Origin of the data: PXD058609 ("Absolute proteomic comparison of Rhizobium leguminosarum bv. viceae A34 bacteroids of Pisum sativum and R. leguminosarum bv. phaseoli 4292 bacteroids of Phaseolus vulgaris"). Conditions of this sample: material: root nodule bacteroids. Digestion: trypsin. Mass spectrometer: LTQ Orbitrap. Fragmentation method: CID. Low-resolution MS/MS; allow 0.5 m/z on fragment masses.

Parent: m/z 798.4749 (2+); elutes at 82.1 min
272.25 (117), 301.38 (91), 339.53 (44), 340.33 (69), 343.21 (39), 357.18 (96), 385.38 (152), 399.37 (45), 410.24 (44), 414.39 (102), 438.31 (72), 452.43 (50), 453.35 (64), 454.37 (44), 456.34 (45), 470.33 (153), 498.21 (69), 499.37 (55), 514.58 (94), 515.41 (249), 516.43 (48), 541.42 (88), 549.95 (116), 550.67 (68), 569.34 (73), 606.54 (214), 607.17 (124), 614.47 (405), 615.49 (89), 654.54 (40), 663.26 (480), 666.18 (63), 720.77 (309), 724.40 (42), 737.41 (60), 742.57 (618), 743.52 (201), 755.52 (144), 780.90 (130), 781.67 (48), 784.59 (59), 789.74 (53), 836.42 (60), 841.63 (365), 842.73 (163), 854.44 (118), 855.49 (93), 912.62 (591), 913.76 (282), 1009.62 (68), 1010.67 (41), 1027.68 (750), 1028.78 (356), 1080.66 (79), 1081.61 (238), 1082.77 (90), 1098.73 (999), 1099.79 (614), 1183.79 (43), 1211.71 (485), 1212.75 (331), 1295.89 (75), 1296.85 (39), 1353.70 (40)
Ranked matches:
  GVDILADAVKVTLGPK (99%)
Mods: none
Formula: C72H126N18O22
Precursor mass error: +3.7 ppm
Matched intensity: 85%
Cleavages seen: 12 of 15
Residues whose order the peaks leave open: G1-V2, G14-K16
Fragment ions:
272.25 117 b3
301.38 91 y3
339.53 44 unassigned
340.33 69 unassigned
343.21 39 unassigned
357.18 96 unassigned
385.38 152 b4
399.37 45 unassigned
410.24 44 unassigned
414.39 102 y4
438.31 72 unassigned
452.43 50 unassigned
453.35 64 unassigned
454.37 44 unassigned
456.34 45 unassigned
470.33 153 a5
498.21 69 unassigned
499.37 55 unassigned
514.58 94 y10++
515.41 249 y5
516.43 48 y5 isotope
541.42 88 unassigned
549.95 116 y11++
550.67 68 unassigned
569.34 73 b6
606.54 214 y12++
607.17 124 unassigned
614.47 405 y6
615.49 89 y6 isotope
654.54 40 unassigned
663.26 480 y13++
666.18 63 unassigned
720.77 309 y14++
724.40 42 unassigned
737.41 60 b8-H2O
742.57 618 y7
743.52 201 y7 isotope
755.52 144 b8
780.90 130 unassigned
781.67 48 unassigned
784.59 59 unassigned
789.74 53 prec-H2O++
836.42 60 unassigned
841.63 365 y8
842.73 163 y8 isotope
854.44 118 b9
855.49 93 unassigned
912.62 591 y9
913.76 282 y9 isotope
1009.62 68 y10-H2O
1010.67 41 unassigned
1027.68 750 y10
1028.78 356 y10 isotope
1080.66 79 y11-H2O
1081.61 238 b11
1082.77 90 b11 isotope
1098.73 999 y11
1099.79 614 y11 isotope
1183.79 43 unassigned
1211.71 485 y12
1212.75 331 y12 isotope
1295.89 75 b13
1296.85 39 b13 isotope
1353.70 40 unassigned